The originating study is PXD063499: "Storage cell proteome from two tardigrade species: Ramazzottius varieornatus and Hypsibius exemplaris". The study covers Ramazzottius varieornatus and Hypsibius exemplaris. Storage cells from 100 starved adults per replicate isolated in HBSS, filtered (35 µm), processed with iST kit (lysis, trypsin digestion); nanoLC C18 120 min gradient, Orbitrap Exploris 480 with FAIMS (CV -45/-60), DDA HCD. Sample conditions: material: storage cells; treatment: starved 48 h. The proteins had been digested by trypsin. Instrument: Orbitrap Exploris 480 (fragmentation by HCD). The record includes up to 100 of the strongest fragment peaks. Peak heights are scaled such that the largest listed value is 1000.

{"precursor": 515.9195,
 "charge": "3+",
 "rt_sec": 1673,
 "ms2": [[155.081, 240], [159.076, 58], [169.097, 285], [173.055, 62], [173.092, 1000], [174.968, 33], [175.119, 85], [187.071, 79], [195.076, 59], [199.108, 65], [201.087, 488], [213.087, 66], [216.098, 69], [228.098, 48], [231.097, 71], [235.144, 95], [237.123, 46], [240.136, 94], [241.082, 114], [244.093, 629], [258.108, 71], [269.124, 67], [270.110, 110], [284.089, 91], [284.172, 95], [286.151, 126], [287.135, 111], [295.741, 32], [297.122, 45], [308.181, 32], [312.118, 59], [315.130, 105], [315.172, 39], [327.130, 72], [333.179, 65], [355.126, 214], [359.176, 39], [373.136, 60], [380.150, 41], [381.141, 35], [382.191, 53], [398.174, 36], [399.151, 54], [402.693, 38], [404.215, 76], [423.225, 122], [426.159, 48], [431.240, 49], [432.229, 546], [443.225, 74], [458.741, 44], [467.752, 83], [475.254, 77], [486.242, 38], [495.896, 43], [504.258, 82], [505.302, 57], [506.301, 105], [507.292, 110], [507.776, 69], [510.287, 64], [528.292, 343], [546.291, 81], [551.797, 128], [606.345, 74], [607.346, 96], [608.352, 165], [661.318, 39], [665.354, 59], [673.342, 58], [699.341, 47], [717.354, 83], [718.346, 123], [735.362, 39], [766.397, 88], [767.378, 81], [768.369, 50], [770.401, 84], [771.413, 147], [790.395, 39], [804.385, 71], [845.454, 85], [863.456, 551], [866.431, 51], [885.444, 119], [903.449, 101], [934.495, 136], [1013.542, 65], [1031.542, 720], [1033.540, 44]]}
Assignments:
* 284.172 = y2 +HK
* 431.240 = y3 +F
* 528.292 = y4 +P
* 665.354 = y5 +H
* 333.179 = y5(2+)
* 766.397 = y6 +T
* 863.456 = y7 +P
* 432.229 = y7(2+)
* 934.495 = y8 +A
* 467.752 = y8(2+)
* 1031.542 = y9 +P
* 551.797 = y10(2+) +A
* 673.342 = y13(2+) +GDA
* 201.087 = b2 +AE
* 258.108 = b3 +G
* 373.136 = b4 +D
* 510.287 = y4-H2O
* 845.454 = y7-H2O
* 423.225 = y7-H2O(2+)
* 458.741 = y8-H2O(2+)
* 1013.542 = y9-H2O
* 355.126 = b4-H2O
* 426.159 = b5-H2O
* 173.092 = a2
* 159.076 = internal EG-CO
* 169.097 = internal AP
* 173.055 = internal GD
* 187.071 = internal EG
* 199.108 = internal PT
* 240.136 = internal AAP
* 244.093 = internal GDA
* 315.130 = internal GDAA
* 504.258 = internal PAPTH
Leading candidate: AEGDAAPAPTHPFHK [very high]
PTMs: none
Formula: C69H100N20O21
Theoretical neutral mass: 1544.7372 Da
Error: -0.3 ppm
Share of listed intensity explained: 61%
Cleavages seen: 12 of 14
Protein match: Reticulon-like protein (RvY_14984-1, A0A1D1W0C5)
Residues: 244-258
Species: Ramazzottius varieornatus